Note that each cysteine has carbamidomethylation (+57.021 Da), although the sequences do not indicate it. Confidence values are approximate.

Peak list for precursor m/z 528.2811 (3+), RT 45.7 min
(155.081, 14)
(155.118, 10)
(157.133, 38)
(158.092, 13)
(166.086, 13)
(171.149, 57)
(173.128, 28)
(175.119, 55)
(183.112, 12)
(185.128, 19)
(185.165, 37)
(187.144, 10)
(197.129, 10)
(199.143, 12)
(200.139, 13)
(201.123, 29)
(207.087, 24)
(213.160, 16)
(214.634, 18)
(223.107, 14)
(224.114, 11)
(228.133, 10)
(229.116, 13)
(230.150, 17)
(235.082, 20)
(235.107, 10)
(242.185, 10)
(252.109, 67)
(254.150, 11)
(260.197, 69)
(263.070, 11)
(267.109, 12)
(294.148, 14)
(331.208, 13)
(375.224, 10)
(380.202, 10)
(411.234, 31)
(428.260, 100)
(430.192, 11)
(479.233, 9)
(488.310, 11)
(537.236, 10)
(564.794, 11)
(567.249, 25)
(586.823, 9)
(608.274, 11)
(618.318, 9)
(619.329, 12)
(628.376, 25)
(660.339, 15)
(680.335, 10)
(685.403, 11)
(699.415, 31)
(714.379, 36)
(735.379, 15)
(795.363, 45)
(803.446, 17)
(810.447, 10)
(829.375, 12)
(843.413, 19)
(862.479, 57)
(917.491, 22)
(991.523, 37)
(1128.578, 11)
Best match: IAGVNHEYATVPGVR
How sure: very strong
Intensity explained: 36% | Bond coverage: 10 of 14 | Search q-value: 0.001 | Neutral mass: 1581.821 Da | Stretches of unproven order: G3-N5, T10-V11, G13-V14
Labelled peaks: 157.13 = a2 | 158.09 = y1-NH3 | 175.12 = y1 | 185.13 = b2 | 214.63 = y4^2+ | 228.13 = internal AGV | 254.15 = internal VPG | 331.21 = y3 | 411.23 = y4-NH3 | 428.26 = y4 | 564.79 = y10^2+ | 628.38 = y6 | 699.42 = y7 | 735.38 = y14^2+ | 862.48 = y8 | 991.52 = y9 | 1128.58 = y10

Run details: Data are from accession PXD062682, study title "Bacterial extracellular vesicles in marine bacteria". Recorded for this sample: organism: marine metagenome; setting: surface seawater, about 6 m depth, South Pacific Ocean. Enzyme used for proteolysis: trypsin. Instrument = Q Exactive HF; fragmentation = HCD.